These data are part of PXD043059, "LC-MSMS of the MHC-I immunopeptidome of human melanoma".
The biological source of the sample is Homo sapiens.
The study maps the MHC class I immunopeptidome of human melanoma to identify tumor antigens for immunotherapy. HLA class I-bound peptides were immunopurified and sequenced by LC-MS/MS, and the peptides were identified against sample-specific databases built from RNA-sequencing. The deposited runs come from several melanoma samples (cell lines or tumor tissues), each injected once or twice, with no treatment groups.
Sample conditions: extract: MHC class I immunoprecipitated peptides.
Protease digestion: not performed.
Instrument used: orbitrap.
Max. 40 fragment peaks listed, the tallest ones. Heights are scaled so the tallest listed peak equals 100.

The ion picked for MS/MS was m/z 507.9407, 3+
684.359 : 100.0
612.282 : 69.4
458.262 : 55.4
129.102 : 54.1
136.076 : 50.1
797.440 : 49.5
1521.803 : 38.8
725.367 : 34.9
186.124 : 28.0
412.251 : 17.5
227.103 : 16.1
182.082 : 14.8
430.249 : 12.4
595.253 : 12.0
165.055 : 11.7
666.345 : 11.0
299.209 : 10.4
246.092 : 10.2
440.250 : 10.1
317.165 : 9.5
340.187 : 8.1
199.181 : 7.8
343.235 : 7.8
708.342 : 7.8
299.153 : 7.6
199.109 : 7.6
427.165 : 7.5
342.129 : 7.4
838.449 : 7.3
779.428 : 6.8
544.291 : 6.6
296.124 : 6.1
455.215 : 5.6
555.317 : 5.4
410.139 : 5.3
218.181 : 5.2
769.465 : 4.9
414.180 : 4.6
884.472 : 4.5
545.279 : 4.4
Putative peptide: KTIDPELLGKMNY
Confidence: near certain
Modifications: none; Backbone bonds with an ion: 9 of 12; Protein's organism: Homo sapiens; Measured neutral mass: 1520.800 Da; Order not fixed by the main ion series: K1-I3, G9-K10
Ion assignments: 136.076 (Y immonium) | 182.082 (y1) | 186.124 (GK internal) | 199.109 (PE-CO internal) | 227.103 (PE internal) | 246.092 (MN internal) | 296.124 (y2) | 299.209 (LGK internal) | 317.165 (GKM internal) | 340.187 (PEL internal) | 342.129 (DPE internal) | 343.235 (b3) | 410.139 (y3-NH3) | 427.165 (y3) | 430.249 (LGKM internal) | 440.250 (b4-H2O) | 455.215 (IDPE internal) | 458.262 (b4) | 555.317 (b5) | 595.253 (y5-NH3) | 612.282 (y5) | 666.345 (b6-H2O) | 684.359 (b6) | 708.342 (y6-NH3) | 725.367 (y6) | 779.428 (b7-H2O) | 797.440 (b7) | 838.449 (y7) | 1521.803 (prec)